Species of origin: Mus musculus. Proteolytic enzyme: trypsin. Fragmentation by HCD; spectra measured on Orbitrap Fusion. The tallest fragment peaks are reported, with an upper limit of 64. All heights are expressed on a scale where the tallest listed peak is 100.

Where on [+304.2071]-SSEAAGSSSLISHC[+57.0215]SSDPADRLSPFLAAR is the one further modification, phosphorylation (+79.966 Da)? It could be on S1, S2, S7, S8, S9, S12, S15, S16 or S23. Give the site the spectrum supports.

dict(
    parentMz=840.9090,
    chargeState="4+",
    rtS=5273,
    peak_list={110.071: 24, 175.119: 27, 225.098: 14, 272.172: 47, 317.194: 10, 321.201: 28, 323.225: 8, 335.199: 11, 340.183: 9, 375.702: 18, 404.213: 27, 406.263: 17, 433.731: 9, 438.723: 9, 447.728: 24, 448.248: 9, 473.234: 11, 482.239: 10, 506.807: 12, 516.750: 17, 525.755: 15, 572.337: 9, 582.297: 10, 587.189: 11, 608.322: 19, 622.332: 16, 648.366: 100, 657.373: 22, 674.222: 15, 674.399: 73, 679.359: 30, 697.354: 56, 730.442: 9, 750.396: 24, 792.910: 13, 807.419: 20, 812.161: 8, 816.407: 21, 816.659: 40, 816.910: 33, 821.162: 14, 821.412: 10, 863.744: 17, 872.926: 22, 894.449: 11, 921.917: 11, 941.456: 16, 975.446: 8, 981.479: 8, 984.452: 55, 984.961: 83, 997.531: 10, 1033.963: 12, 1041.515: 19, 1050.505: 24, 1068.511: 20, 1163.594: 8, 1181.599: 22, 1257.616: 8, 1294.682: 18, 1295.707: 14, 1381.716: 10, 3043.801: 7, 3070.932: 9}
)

Assigned site S23: [+304.2071]-SSEAAGSSSLISHC[+57.0215]SSDPADRLS[+79.9663]PFLAAR. Ion evidence (y12²⁺ at 697.354 and b17²⁺ at 984.452) fits S23, not S16. What is seen for y12²⁺ at 697.354 and b17²⁺ at 984.452 fits S23 and does not fit S15. The signal assigned to y12²⁺ at 697.354, y16²⁺ at 921.917 and b17²⁺ at 984.452 is compatible with S23 and not with S12.

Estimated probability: 99%
Fragment annotation: y1 at 175.119, y3 at 317.194, y6 at 674.399, y12²⁺ at 697.354, y16²⁺ at 921.917, y18²⁺ at 1033.963, b3 at 608.322, b4 at 679.359, b5 at 750.396, b6 at 807.419, b7 at 894.449, b8 at 981.479, b9 at 1068.511, b10 at 1181.599, b11 at 1294.682, b12 at 1381.716, b17²⁺ at 984.452, y6-NH3 at 657.373, y9-H3PO4²⁺ at 506.807, y12-H3PO4²⁺ at 648.366, y15-H3PO4²⁺ at 792.910, y16-H3PO4²⁺ at 872.926, y17-H3PO4²⁺ at 941.456, y19-H3PO4²⁺ at 1041.515, b9-H2O at 1050.505, b10-H2O at 1163.594, b17-H2O²⁺ at 975.446, precursor-H3PO4⁴⁺ at 816.407, int(SH) at 225.098, immonium H at 110.071, precursor-H3PO4⁴⁺ isotope at 816.659, precursor-H3PO4⁴⁺ 2nd isotope at 816.910, b17²⁺ isotope at 984.961